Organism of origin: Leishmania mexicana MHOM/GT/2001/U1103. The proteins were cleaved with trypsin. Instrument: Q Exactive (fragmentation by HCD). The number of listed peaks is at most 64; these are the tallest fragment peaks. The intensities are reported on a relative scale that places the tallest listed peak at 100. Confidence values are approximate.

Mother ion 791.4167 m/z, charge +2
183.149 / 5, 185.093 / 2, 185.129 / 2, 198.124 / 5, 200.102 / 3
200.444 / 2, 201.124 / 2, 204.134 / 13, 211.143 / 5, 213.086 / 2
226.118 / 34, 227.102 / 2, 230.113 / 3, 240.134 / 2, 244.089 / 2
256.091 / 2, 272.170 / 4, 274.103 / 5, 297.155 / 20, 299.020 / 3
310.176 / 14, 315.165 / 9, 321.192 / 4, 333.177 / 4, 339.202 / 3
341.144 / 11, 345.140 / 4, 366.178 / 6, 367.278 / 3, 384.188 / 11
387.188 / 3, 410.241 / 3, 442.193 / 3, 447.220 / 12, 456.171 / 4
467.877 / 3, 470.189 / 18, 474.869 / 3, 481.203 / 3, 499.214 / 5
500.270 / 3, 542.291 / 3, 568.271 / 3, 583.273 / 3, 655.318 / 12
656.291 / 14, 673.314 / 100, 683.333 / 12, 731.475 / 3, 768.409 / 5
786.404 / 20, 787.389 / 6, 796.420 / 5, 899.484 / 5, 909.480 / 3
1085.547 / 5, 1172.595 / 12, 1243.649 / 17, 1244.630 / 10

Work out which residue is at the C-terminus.
It is lysine (K).

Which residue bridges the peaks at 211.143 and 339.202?
The residue matching the gap of 128.059 is glutamine (Q), residue mass 128.059.

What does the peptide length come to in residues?
Number of residues: 15.

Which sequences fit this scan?
LPQASDAILPENEGK (good, 90%)

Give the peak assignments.
y2 204.134
y3 333.177
y4 447.220
y6 673.314
y7 786.404
y8 899.484
y10 1085.547
b2 211.143
b3 339.202
b4 410.241
b7 683.333
b8 796.420
y3-H2O 315.165
y6-NH3 656.291
b3-H2O 321.192
a2 183.149
internal AI 185.129
internal PQ-CO 198.124
internal QA 200.102
internal PQ 226.118
internal PE 227.102
internal ASD-H2O 256.091
internal ASD 274.103
internal PQA 297.155
internal PEN 341.144
internal ASDA 345.140
internal PQAS 384.188
internal SDAI 387.188
internal PENE 470.189
internal PQASD 499.214

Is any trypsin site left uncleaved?
Zero.